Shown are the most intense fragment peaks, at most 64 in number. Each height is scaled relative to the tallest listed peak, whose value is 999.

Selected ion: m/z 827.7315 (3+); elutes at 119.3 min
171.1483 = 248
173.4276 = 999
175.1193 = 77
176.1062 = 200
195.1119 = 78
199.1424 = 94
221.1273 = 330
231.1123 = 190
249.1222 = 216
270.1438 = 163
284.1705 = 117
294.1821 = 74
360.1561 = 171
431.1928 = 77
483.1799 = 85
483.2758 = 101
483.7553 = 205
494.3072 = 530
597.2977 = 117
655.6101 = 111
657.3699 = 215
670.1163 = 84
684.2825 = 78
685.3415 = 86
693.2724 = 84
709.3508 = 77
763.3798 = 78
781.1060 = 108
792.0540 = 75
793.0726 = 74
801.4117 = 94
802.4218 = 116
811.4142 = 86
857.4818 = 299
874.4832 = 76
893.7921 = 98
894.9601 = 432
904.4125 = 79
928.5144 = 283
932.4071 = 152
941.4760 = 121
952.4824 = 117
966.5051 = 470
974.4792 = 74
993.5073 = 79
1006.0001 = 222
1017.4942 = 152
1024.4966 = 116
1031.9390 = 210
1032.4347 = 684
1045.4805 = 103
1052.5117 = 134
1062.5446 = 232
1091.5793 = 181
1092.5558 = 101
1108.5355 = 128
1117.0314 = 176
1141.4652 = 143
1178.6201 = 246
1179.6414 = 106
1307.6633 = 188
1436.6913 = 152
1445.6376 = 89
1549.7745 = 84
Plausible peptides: {"FTEAEDPAALEESYASLYPLHK": 0.99}
Mods: none
Theoretical neutral mass: 2480.1747 Da
Bond coverage: 14 of 21
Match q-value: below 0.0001
From protein: Putative aldose dehydrogenase (CLOSTASPAR_00677, C0CUI5)
Location: 187-208
Residues whose order the peaks leave open: F1-T2, A4-E5, P7-A9, S16-L17, P19-L20, H21-K22
Annotation:
y4: 494.3072
y16²⁺: 894.9601
a2: 221.1273
y7: 857.4818
y8: 928.5144
y10: 1178.6201
b2: 249.1222
y5: 657.3699
b2-H2O: 231.1123
y11: 1307.6633
y9: 1091.5793
y20²⁺: 1117.0314
b3-H2O: 360.1561
b9: 932.4071
y12: 1436.6913
y19²⁺: 1052.5117
y20-NH3²⁺: 1108.5355
y17²⁺: 952.4824
y2: 284.1705
b10: 1045.4805
b6: 693.2724
y13: 1549.7745
b4-H2O: 431.1928

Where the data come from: Recorded for this sample: material: cell lysate; treatment: vehicle (DMSO); time: 4 h. enzyme=trypsin. Which instrument? Orbitrap Fusion.